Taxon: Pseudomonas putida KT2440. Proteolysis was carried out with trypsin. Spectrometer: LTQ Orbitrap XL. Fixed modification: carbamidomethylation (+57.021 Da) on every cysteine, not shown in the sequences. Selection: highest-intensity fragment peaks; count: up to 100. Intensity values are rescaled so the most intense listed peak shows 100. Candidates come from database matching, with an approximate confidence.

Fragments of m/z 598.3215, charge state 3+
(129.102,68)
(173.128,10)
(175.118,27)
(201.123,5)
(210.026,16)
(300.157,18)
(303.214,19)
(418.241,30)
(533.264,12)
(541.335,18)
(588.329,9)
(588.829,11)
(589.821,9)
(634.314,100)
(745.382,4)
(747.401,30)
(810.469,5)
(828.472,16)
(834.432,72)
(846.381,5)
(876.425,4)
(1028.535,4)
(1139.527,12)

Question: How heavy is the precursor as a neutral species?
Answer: Mass (neutral) 1791.943 Da, computed as (m/z − 1.00728) × 3.

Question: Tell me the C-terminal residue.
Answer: Lysine, symbol K.

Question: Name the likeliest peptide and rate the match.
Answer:
* KIDAILSSMSITDDRK [confident]

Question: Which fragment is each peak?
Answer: y1-H2O = 129.10, int. LS-CO = 173.13, int. LS = 201.12, int. IDA = 300.16, y2 = 303.21, y3 = 418.24, y4 = 533.26, b5 = 541.34, y5 = 634.31, y6 = 747.40, b8-H2O = 810.47, b8 = 828.47, y7 = 834.43, b10-H2O = 1028.54, y10 = 1139.53

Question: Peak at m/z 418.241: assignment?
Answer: mz=418.241; ion=y3; description=the last 3 residues (DRK), charge 1+